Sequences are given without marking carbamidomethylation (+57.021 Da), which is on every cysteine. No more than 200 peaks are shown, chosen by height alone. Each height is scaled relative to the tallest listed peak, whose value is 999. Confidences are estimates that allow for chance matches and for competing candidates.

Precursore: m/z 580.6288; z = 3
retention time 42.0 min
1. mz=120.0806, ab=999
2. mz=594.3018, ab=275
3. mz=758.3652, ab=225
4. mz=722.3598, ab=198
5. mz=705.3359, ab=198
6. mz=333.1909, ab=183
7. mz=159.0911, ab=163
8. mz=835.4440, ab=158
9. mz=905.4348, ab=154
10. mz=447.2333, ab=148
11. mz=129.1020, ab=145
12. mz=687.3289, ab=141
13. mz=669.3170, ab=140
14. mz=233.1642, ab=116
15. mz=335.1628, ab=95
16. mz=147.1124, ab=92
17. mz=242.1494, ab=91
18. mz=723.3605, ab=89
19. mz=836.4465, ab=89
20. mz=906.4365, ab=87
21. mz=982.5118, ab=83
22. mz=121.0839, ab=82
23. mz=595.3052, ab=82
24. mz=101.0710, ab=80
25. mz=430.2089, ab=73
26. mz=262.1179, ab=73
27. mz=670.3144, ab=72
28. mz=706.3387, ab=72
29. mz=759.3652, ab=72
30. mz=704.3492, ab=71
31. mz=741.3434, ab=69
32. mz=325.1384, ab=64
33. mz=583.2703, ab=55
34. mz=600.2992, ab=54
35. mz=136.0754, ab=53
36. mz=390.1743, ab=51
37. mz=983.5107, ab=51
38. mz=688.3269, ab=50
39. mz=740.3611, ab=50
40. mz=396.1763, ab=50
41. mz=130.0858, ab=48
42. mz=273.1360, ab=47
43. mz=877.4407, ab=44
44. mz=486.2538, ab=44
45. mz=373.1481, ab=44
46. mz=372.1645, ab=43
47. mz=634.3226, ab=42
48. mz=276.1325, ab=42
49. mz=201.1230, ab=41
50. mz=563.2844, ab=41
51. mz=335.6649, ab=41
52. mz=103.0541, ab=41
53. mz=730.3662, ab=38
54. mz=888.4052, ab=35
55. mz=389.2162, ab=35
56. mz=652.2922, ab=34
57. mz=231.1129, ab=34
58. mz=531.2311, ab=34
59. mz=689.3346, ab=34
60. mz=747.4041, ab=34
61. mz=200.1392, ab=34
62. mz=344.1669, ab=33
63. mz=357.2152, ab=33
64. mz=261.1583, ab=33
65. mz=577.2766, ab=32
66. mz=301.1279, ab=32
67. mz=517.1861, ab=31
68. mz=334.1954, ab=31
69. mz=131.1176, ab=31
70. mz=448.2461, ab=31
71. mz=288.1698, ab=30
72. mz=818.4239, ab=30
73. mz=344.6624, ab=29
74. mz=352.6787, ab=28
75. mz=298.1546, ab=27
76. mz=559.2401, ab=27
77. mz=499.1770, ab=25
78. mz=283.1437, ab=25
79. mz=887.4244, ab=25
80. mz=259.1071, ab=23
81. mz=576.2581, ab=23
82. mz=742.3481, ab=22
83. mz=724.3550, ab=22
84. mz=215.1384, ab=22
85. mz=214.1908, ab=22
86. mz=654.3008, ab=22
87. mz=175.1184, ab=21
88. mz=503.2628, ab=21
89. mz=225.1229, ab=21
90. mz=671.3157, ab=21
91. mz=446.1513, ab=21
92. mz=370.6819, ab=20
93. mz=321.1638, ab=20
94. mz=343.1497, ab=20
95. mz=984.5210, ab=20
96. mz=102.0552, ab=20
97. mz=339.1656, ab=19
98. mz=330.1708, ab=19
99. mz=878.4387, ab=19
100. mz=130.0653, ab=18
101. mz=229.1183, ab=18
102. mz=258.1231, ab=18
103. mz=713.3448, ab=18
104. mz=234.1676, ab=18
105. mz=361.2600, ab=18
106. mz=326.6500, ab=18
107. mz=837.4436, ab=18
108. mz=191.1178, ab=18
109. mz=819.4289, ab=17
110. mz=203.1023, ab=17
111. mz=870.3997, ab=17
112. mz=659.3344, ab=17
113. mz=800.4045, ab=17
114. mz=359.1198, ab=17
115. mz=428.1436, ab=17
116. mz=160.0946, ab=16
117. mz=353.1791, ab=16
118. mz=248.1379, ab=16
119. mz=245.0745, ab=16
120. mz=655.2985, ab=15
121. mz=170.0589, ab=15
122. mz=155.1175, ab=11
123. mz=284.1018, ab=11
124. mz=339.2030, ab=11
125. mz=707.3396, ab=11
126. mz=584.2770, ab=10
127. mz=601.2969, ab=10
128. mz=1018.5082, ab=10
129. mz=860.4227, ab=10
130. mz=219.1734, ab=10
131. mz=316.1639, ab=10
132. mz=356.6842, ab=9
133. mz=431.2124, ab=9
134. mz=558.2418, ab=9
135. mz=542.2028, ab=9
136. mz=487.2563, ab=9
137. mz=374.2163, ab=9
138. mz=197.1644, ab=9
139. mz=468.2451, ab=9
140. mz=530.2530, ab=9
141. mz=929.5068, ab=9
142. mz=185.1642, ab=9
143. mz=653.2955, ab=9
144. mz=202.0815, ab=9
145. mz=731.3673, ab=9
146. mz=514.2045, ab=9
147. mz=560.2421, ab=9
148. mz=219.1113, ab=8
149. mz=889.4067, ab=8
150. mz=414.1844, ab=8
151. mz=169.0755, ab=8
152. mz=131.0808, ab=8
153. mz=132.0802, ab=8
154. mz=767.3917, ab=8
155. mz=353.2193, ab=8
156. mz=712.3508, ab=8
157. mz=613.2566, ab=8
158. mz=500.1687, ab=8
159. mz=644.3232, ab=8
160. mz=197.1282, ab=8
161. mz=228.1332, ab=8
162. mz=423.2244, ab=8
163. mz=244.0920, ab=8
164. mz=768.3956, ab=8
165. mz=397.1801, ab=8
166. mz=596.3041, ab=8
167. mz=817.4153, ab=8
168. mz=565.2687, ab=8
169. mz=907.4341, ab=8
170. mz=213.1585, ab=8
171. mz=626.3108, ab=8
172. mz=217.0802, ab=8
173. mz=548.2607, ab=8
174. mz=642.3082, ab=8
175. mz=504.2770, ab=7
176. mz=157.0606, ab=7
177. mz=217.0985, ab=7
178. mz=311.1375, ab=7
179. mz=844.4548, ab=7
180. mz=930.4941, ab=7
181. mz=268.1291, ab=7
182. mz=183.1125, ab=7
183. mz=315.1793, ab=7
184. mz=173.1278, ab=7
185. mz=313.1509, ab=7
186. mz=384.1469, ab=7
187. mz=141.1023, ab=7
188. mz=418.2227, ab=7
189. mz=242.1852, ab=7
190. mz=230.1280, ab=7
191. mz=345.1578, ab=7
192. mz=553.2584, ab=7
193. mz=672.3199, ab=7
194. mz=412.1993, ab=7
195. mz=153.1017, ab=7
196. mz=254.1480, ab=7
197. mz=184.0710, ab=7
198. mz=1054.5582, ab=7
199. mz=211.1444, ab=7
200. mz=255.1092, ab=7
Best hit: KLDENSAFLQFNWK (confident, 99%)
Molecular formula: C81H118N20O23
Monoisotopic mass: 1738.8679 Da
Mass error: -1.9 ppm
Explained intensity: 78%
Cleavages seen: 12 of 13
Protein: Spectrin alpha chain, non-erythrocytic 1 (SPTAN1, Q13813)
Species: Homo sapiens
Residues the ladder does not order: K1-L2
Annotated peaks:
147.1124: y1
333.1909: y2
447.2333: y3
594.3018: y4
722.3598: y5
835.4440: y6
418.2227: y6++
982.5118: y7
242.1852: b2
357.2152: b3
486.2538: b4
600.2992: b5
687.3289: b6
344.1669: b6++
758.3652: b7
905.4348: b8
1018.5082: b9
704.3492: b12++
129.1020: y1-H2O
130.0858: y1-NH3
315.1793: y2-H2O
316.1639: y2-NH3
430.2089: y3-NH3
577.2766: y4-NH3
705.3359: y5-NH3
818.4239: y6-NH3
339.2030: b3-H2O
468.2451: b4-H2O
583.2703: b5-NH3
669.3170: b6-H2O
335.1628: b6-H2O++
740.3611: b7-H2O
741.3434: b7-NH3
370.6819: b7-H2O++
887.4244: b8-H2O
888.4052: b8-NH3
214.1908: a2
659.3344: a6
730.3662: a7
877.4407: a8
184.0710: internal NS-H2O
191.1178: internal AF-CO
201.1230: internal LD-CO
202.0815: internal NS
217.0802: internal DE-CO
219.1113: internal AF
229.1183: internal LD
233.1642: internal FL-CO
242.1494: internal LQ
244.0920: internal EN
245.0745: internal DE
248.1379: internal QF-CO
261.1583: internal FL
262.1179: internal FN
273.1360: internal NW-CO
276.1325: internal QF
301.1279: internal NW
359.1198: internal DEN
389.2162: internal FLQ
390.1743: internal QFN
446.1513: internal DENS
503.2628: internal LQFN
576.2581: internal QFNW
101.0710: imm Q
102.0552: imm E
120.0806: imm F
159.0911: imm W
121.0839: imm F iso1
160.0946: imm W iso1
234.1676: internal FL-CO iso1
334.1954: y2 iso1
335.6649: b6-H2O++ iso1
431.2124: y3-NH3 iso1
487.2563: b4 iso1
584.2770: b5-NH3 iso1
595.3052: y4 iso1
596.3041: y4 iso2
601.2969: b5 iso1
670.3144: b6-H2O iso1
671.3157: b6-H2O iso2
672.3199: b6-H2O iso3
688.3269: b6 iso1
689.3346: b6 iso2
706.3387: y5-NH3 iso1
707.3396: y5-NH3 iso2
723.3605: y5 iso1
731.3673: a7 iso1
742.3481: b7-NH3 iso1
759.3652: b7 iso1
819.4289: y6-NH3 iso1
836.4465: y6 iso1
837.4436: y6 iso2
878.4387: a8 iso1
889.4067: b8-NH3 iso1
906.4365: b8 iso1
907.4341: b8 iso2
983.5107: y7 iso1
984.5210: y7 iso2

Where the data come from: The sample originates from Homo sapiens. Conditions of this sample: run type: fraction series; strain: MHCC97H; material: cells; health: hepatocellular carcinoma; method: Q Exactive, data-dependent LC-MS/MS. Precursors were fragmented using HCD.